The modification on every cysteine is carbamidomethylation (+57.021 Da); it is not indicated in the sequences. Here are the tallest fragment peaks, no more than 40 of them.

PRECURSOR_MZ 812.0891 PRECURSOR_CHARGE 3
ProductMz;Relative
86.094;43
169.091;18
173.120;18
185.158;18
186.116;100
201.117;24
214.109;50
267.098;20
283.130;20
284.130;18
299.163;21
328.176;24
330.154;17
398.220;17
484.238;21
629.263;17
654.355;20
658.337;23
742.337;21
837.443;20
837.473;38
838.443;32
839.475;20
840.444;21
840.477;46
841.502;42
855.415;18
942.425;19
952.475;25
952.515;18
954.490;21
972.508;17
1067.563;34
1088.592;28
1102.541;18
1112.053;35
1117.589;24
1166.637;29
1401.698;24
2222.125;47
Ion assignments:
y9 1088.592
y12 1401.698
y18^2 1067.563
y14-NH3^2 838.443
y19-NH3^2 1102.541
b3-H2O 283.130
b3-NH3 284.130
b5-NH3 484.238
a2 186.116
L/I immonium 86.094
Top candidate: NVSLSIKQYEAIHEAYQILSK [60%]
Measured neutral mass: 2433.245 Da

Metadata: Conditions of this sample: organism: Helicobacter pylori. Protein cleavage by trypsin.